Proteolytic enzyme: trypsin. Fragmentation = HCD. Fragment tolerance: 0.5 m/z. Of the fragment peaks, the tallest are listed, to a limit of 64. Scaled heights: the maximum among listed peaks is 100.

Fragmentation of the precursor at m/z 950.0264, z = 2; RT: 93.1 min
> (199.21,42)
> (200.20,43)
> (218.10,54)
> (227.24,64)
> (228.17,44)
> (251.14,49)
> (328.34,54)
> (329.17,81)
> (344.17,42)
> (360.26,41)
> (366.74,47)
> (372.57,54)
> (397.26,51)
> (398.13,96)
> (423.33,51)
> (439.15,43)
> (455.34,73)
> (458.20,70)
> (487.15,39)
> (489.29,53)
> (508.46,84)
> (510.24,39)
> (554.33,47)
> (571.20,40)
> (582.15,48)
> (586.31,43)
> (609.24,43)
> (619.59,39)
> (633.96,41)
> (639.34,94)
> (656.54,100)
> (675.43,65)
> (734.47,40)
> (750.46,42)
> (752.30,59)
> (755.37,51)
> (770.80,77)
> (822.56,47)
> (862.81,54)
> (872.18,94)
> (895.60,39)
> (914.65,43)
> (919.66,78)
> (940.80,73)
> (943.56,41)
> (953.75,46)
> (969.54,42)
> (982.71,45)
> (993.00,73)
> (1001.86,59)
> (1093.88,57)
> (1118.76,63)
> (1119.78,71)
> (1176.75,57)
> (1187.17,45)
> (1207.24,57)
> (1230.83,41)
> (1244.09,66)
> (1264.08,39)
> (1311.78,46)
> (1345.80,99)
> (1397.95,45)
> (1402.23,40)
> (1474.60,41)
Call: LLTLLDTEQEVQAVQAK (fairly confident, 90%)
Formula: C83H143N21O29
Mass error: +1.2 ppm
Protein match: Lon protease (lon, Q9RXG4)
Location: 194-210
Order taken from the database: T7-Q15, A16-K17
Fragment ions: {"a2": 199.21, "y2-H2O": 200.20, "y2": 218.10, "b2": 227.24, "b3": 328.34, "b4-H2O": 423.33, "b5": 554.33, "p-H2O++": 940.80, "y11": 1230.83, "y12": 1345.80}